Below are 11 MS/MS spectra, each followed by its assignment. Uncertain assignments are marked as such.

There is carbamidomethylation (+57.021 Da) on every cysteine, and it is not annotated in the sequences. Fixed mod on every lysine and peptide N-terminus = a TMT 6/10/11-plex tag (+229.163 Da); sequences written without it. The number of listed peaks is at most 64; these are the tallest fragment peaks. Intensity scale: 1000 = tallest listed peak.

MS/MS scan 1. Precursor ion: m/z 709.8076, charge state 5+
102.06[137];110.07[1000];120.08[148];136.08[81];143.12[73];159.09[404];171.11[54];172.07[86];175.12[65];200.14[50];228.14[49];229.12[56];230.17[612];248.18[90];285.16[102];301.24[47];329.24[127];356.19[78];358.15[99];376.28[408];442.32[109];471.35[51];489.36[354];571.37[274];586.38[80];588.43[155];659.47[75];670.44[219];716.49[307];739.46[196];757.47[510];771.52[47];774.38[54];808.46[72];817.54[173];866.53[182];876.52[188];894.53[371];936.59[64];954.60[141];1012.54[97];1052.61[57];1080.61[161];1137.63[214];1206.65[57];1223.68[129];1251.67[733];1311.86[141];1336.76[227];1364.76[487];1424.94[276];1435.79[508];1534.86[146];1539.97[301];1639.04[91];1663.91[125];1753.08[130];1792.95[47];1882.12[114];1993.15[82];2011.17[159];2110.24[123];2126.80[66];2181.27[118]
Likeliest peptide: VIEVSHWGNIAVEENVDLKHTGAVLK, probability 0.99
Calculated monoisotopic mass: 3544.0022 Da
Intensity explained: 94%
Species: Homo sapiens
Peak assignments:
102.06 → imm. E
110.07 → imm. H
143.12 → internal AV-CO
159.09 → imm. W
171.11 → internal AV
172.07 → internal GN
200.14 → internal NI-CO
228.14 → internal NI
229.12 → internal EV
230.17 → intact tag
285.16 → internal GNI
301.24 → a1
329.24 → b1
356.19 → internal GNIA
358.15 → internal WGN
376.28 → y1
442.32 → b2
471.35 → y2-H2O
489.36 → y2
571.37 → b3
586.38 → internal DLK
588.43 → y3
659.47 → y4
670.44 → b4
716.49 → y5
739.46 → b5-H2O
757.47 → b5
817.54 → y6
866.53 → a6
876.52 → b6-H2O
894.53 → b6
936.59 → y7-H2O
954.60 → y7
1052.61 → a7
1080.61 → b7
1137.63 → b8
1223.68 → a9
1251.67 → b9
1311.86 → y8
1336.76 → a10
1364.76 → b10
1424.94 → y9
1435.79 → b11
1534.86 → b12
1539.97 → y10
1639.04 → y11
1663.91 → b13
1753.08 → y12
1792.95 → b14
1882.12 → y13
1993.15 → y14-H2O
2011.17 → y14
2110.24 → y15
2181.27 → y16

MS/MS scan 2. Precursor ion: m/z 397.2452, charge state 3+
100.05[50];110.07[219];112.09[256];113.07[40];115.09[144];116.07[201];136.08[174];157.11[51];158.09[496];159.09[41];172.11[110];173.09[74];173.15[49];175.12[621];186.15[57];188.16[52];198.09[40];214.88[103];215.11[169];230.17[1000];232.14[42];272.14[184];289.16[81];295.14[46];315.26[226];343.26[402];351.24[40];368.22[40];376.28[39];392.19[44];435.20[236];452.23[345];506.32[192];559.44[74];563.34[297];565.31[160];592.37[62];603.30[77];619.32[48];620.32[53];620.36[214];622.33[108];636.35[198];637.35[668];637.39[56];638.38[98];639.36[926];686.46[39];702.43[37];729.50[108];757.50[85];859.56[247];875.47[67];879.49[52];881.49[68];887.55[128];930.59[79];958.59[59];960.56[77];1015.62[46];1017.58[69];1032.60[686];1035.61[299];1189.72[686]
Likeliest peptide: KGGWAGR, probability 0.95
Calculated monoisotopic mass: 1188.7133 Da
Intensity explained: 35%
Species: Homo sapiens
Peak assignments:
112.09 → imm. R-NH3
157.11 → y1-H2O
158.09 → y1-NH3
159.09 → imm. W
175.12 → y1
215.11 → y2-NH3
230.17 → intact tag
232.14 → y2
351.24 → b3(2+)
559.44 → a1
603.30 → y6
859.56 → a4
887.55 → b4
930.59 → a5
958.59 → b5
1015.62 → b6
1189.72 → prec

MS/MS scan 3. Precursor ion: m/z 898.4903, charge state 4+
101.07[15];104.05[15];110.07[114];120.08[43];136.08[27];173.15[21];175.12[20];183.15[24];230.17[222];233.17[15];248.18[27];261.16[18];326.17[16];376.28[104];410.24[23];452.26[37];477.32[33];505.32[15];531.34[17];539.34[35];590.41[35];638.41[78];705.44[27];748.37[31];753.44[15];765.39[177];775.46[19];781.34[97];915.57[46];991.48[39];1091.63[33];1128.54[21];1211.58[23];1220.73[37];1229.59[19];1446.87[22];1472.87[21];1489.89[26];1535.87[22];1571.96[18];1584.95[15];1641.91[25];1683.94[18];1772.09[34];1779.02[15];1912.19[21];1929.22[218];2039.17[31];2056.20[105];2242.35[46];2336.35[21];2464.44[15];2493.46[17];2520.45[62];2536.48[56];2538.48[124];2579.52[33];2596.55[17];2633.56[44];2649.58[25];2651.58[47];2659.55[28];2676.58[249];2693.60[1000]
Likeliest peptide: CEFDPLHTLLLKDYQSQEPLDLTK, probability 0.90
Calculated monoisotopic mass: 3589.9311 Da
Intensity explained: 22%
Species: Homo sapiens
Peak assignments:
101.07 → imm. Q
110.07 → imm. H
120.08 → imm. F
136.08 → imm. Y
230.17 → intact tag
376.28 → y1
477.32 → y2
590.41 → y3
705.44 → y4
781.34 → b4
915.57 → y6
991.48 → b6
1128.54 → b7
1211.58 → b8-H2O
1229.59 → b8

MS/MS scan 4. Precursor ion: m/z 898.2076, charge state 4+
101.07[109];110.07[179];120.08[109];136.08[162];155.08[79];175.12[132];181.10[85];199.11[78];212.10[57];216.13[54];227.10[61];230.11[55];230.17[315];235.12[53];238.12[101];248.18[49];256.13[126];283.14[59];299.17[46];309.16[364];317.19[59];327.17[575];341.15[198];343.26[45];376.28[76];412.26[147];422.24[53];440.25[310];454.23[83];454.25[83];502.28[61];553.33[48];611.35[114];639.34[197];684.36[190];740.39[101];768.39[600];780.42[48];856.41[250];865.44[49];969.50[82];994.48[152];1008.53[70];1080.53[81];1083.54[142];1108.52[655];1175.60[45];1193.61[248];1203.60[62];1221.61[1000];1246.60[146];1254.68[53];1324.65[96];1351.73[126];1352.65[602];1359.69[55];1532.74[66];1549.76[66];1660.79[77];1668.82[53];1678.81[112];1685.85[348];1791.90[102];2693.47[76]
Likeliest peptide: GQSHEPENLMPTQIIPGTALYNIGDMVHAAR, probability 0.99
Calculated monoisotopic mass: 3588.8020 Da
Intensity explained: 88%
Species: Homo sapiens
Peak assignments:
101.07 → imm. Q
110.07 → imm. H
136.08 → imm. Y
155.08 → internal PG
175.12 → y1
181.10 → internal PT-H2O
199.11 → internal PT
212.10 → internal TQ-H2O
227.10 → internal EP
230.11 → internal TQ
230.17 → intact tag
238.12 → internal PGT-H2O
256.13 → internal PGT
309.16 → internal PTQ-H2O
317.19 → y3
327.17 → internal PTQ
341.15 → internal PEN
440.25 → internal PTQI
454.23 → internal PENL
454.25 → y4
502.28 → b3
611.35 → a4
639.34 → b4
684.36 → y6
740.39 → a5
768.39 → b5
856.41 → y8
865.44 → b6
969.50 → y9
994.48 → b7
1080.53 → a8
1083.54 → y10
1108.52 → b8
1193.61 → a9
1203.60 → b9-H2O
1221.61 → b9
1246.60 → y11
1324.65 → a10
1352.65 → b10
1359.69 → y12
1532.74 → b12-H2O
1660.79 → b13-H2O
1668.82 → y16-NH3
1678.81 → b13
1685.85 → y16
1791.90 → b14

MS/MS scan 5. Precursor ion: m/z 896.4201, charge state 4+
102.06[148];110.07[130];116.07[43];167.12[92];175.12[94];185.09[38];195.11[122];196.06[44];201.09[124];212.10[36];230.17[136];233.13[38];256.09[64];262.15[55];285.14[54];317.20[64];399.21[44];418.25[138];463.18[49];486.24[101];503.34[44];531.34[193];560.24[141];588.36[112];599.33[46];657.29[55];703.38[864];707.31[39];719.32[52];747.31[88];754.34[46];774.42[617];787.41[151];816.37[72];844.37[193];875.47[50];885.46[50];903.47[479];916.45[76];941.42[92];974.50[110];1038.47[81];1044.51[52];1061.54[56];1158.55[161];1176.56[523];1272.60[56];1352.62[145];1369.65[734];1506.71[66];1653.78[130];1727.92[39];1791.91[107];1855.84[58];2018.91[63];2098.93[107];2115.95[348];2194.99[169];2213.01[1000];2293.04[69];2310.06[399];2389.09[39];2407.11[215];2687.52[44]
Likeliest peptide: STLGDAEASDPPPPYSDFHPNNQESTLSHSR, probability 0.99
Calculated monoisotopic mass: 3581.6498 Da
Intensity explained: 90%
Species: Homo sapiens
Peak assignments:
102.06 → imm. E
110.07 → imm. H
167.12 → internal PP-CO
175.12 → y1
195.11 → internal PP
201.09 → internal AE
212.10 → internal PN
230.17 → intact tag
262.15 → y2
285.14 → internal FH
317.20 → b1
399.21 → y3
418.25 → b2
463.18 → internal PYSD
486.24 → y4
503.34 → a3
531.34 → b3
560.24 → internal PPYSD
588.36 → b4
599.33 → y5
657.29 → internal PPPYSD
703.38 → b5
707.31 → internal PPYSDF
747.31 → internal PYSDFH
774.42 → b6
787.41 → y7
875.47 → a7
885.46 → b7-H2O
903.47 → b7
916.45 → y8
974.50 → b8
1044.51 → y9
1061.54 → b9
1158.55 → y10
1176.56 → b10
1272.60 → y11
1352.62 → y12-NH3
1369.65 → y12
1506.71 → y13
1653.78 → y14
1855.84 → y16
2018.91 → y17
2098.93 → y18-NH3
2115.95 → y18
2194.99 → y19-H2O
2213.01 → y19
2310.06 → y20
2389.09 → y21-H2O
2407.11 → y21

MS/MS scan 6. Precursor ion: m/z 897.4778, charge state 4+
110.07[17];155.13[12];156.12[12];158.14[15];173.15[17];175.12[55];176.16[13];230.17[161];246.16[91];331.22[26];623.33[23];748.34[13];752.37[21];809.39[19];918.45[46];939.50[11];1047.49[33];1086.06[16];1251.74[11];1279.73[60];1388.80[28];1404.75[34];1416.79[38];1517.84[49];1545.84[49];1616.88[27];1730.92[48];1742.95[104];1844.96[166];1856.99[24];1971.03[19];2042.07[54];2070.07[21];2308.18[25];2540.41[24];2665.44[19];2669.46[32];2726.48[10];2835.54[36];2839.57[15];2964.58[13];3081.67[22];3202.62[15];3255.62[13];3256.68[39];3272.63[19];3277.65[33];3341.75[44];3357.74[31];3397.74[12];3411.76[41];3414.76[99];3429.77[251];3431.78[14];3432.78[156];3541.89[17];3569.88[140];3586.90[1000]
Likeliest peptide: TYEEGLKHEANNPQLKEGLQNMEAR, probability 0.99
Calculated monoisotopic mass: 3585.8818 Da
Intensity explained: 73%
Species: Homo sapiens
Peak assignments:
110.07 → imm. H
175.12 → y1
230.17 → intact tag
246.16 → y2
331.22 → b1
623.33 → b3
748.34 → y6
752.37 → b4
809.39 → b5
918.45 → y8
1047.49 → y9
1086.06 → y17(2+)
1251.74 → a7
1279.73 → b7
1388.80 → a8
1404.75 → y10
1416.79 → b8
1517.84 → y11
1545.84 → b9
1616.88 → b10
1730.92 → b11
1742.95 → y13
1844.96 → b12
1856.99 → y14
1971.03 → y15
2042.07 → y16
2070.07 → b14
2308.18 → y18
2540.41 → b16
2665.44 → y19
2669.46 → b17
2726.48 → b18
2835.54 → y21
2839.57 → b19
2964.58 → y22
3081.67 → b21
3256.68 → y24
3341.75 → b23
3586.90 → prec

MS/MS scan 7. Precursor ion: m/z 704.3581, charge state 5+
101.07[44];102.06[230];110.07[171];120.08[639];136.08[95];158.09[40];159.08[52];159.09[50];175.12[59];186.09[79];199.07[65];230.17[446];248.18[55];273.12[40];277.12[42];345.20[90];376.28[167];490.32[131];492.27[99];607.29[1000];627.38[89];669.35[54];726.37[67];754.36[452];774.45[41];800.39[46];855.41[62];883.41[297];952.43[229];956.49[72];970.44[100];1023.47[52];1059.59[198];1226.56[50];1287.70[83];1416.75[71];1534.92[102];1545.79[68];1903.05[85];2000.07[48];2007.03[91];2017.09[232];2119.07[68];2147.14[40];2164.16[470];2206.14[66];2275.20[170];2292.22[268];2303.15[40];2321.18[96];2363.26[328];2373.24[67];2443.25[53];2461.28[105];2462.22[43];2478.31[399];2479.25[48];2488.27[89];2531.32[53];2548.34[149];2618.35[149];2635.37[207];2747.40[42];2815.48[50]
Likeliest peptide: DFDFESANAQFNKEEIDREFHNK, probability 0.99
Calculated monoisotopic mass: 3516.7518 Da
Intensity explained: 80%
Species: Homo sapiens
Peak assignments:
101.07 → imm. Q
102.06 → imm. E
110.07 → imm. H
120.08 → imm. F
158.09 → internal AN-CO
159.08 → internal SA
186.09 → internal AN
230.17 → intact tag
273.12 → internal SAN
277.12 → internal FE
345.20 → b1
376.28 → y1
490.32 → y2
492.27 → b2
607.29 → b3
627.38 → y3
726.37 → a4
754.36 → b4
774.45 → y4
855.41 → a5
883.41 → b5
952.43 → b6-H2O
970.44 → b6
1023.47 → b7-H2O
1059.59 → y6
1226.56 → b9
1287.70 → y8
1416.75 → y9
1545.79 → y10
1903.05 → y11
2000.07 → y12-NH3
2017.09 → y12
2147.14 → y13-NH3
2164.16 → y13
2275.20 → y14-NH3
2292.22 → y14
2363.26 → y15
2531.32 → y17-NH3
2548.34 → y17
2618.35 → y18-NH3
2635.37 → y18
2747.40 → y19-NH3

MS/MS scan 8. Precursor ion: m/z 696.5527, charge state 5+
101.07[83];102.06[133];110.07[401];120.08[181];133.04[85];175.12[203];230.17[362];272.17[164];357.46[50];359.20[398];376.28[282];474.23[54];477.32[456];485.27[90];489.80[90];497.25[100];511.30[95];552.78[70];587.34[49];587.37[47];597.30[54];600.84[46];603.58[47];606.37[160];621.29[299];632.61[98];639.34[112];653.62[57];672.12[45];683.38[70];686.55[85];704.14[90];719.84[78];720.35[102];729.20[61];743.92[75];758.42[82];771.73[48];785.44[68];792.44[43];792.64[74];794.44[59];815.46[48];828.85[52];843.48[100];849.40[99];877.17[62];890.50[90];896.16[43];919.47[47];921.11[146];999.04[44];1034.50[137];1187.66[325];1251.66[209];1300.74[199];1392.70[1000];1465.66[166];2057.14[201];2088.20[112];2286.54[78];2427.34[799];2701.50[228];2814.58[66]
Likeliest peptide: SCSGVEFSTSGHAYTDTGKASGNLETK, probability 0.90
Calculated monoisotopic mass: 3477.7291 Da
Intensity explained: 30%
Species: Homo sapiens
Peak assignments:
102.06 → imm. E
110.07 → imm. H
120.08 → imm. F
133.04 → imm. C(cam)
230.17 → intact tag
376.28 → y1
477.32 → y2
587.37 → internal TGKA
606.37 → y3
621.29 → b4
720.35 → b5
849.40 → b6
999.04 → y15-NH3(2+)
1465.66 → b12

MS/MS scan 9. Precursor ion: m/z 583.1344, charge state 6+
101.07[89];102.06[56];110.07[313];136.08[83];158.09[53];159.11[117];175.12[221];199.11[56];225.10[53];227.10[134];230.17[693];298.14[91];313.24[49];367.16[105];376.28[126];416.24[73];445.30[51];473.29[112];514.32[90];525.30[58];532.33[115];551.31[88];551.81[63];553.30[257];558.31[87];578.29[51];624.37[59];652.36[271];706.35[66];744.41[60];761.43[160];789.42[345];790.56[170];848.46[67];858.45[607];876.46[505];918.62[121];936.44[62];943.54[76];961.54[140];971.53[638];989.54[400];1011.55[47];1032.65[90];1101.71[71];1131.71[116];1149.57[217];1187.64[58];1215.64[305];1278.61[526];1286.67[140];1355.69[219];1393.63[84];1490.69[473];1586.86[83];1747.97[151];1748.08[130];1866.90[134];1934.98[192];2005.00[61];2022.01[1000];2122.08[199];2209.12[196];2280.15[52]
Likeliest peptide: GEHVHSLPEASVSSKPDEGRTEQSSQTR, probability 0.99
Calculated monoisotopic mass: 3492.7599 Da
Intensity explained: 78%
Species: Homo sapiens
Peak assignments:
101.07 → imm. Q
102.06 → imm. E
110.07 → imm. H
158.09 → y1-NH3
175.12 → y1
199.11 → internal PE-CO
225.10 → internal HS
227.10 → internal PE
230.17 → intact tag
298.14 → internal PEA
416.24 → b2
445.30 → internal SK
514.32 → internal SSK-H2O
525.30 → a3
532.33 → internal SSK
553.30 → b3
578.29 → y5
624.37 → a4
652.36 → b4
706.35 → y6
761.43 → a5
789.42 → b5
848.46 → a6
858.45 → b6-H2O
876.46 → b6
936.44 → y8
961.54 → a7
971.53 → b7-H2O
989.54 → b7
1149.57 → y10
1187.64 → a9
1215.64 → b9
1278.61 → y11
1286.67 → b10
1355.69 → b11-H2O
1393.63 → y12
1490.69 → y13
1934.98 → y15
2005.00 → y16-NH3
2022.01 → y16

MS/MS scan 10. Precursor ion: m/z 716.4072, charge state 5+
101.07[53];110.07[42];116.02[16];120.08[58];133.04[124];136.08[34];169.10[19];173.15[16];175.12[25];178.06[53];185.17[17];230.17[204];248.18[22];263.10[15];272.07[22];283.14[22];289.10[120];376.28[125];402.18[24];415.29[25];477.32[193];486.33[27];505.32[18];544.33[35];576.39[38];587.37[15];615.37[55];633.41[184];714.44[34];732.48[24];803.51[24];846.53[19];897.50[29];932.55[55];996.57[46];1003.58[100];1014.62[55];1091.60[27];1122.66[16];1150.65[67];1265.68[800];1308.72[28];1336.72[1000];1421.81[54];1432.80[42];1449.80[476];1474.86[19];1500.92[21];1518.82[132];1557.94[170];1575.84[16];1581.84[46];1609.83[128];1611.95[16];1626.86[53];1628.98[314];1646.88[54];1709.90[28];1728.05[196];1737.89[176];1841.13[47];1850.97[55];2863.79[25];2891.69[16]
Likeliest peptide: SKEEAFDAICQLVAGKEPANVGVTK, probability 0.99
Calculated monoisotopic mass: 3576.9997 Da
Intensity explained: 87%
Species: Homo sapiens
Peak assignments:
101.07 → imm. Q
120.08 → imm. F
133.04 → imm. C(cam)
169.10 → internal PA
230.17 → intact tag
263.10 → internal FD
283.14 → internal PAN
289.10 → internal CQ
376.28 → y1
402.18 → internal ICQ
415.29 → internal GK
477.32 → y2
486.33 → internal AGK
544.33 → internal GKE
576.39 → y3
615.37 → internal AGKE
633.41 → y4
732.48 → y5
803.51 → b3
846.53 → y6
932.55 → b4
1003.58 → b5
1014.62 → y8
1122.66 → a6
1150.65 → b6
1265.68 → b7
1308.72 → a8
1336.72 → b8
1421.81 → a9
1449.80 → b9
1500.92 → y10
1557.94 → y11
1581.84 → a10
1609.83 → b10
1611.95 → y12-NH3
1628.98 → y12
1709.90 → a11
1728.05 → y13
1737.89 → b11
1841.13 → y14
1850.97 → b12

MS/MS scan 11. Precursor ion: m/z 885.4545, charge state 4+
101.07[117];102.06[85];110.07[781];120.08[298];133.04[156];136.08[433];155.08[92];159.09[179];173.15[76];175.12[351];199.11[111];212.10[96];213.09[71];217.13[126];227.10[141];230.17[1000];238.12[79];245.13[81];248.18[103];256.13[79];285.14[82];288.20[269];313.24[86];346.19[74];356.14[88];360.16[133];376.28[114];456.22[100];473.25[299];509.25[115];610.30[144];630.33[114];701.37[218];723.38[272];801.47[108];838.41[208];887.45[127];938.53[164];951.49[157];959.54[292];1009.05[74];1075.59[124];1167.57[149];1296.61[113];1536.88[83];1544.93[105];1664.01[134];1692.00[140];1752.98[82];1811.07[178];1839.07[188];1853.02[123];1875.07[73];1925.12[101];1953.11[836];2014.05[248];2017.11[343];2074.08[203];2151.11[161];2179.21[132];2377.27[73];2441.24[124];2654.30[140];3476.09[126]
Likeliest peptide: M(ox)MTKKPGMFFNPEESELDLTYGNR, probability 0.40 or MM(ox)TKKPGMFFNPEESELDLTYGNR, probability 0.30 or MMTKKPGM(ox)FFNPEESELDLTYGNR, probability 0.20
Species: Homo sapiens
Peak assignments (best match):
102.06 → imm. E
120.08 → imm. F
136.08 → imm. Y
175.12 → y1
230.17 → intact tag
346.19 → y3
356.14 → internal PEE
509.25 → y4
610.30 → y5
723.38 → y6
838.41 → y7
951.49 → y8
1167.57 → y10
1296.61 → y11
1544.93 → b8-CH4SO
1692.00 → b9-CH4SO
1839.07 → b10-CH4SO
1953.11 → b11-CH4SO
2017.11 → b11
2179.21 → b13-CH4SO

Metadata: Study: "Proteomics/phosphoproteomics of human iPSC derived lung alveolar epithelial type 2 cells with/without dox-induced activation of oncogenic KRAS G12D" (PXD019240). Sample source (organism): Homo sapiens. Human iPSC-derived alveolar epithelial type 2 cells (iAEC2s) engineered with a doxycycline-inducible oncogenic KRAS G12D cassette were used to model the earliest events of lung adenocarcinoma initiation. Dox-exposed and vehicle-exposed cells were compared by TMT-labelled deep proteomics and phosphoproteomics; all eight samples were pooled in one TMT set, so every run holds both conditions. Proteins were digested with trypsin. The measurements were made on Q Exactive HF-X. The peak lists were processed by MaxQuant, which moves fragments of known charge to their 1+ m/z.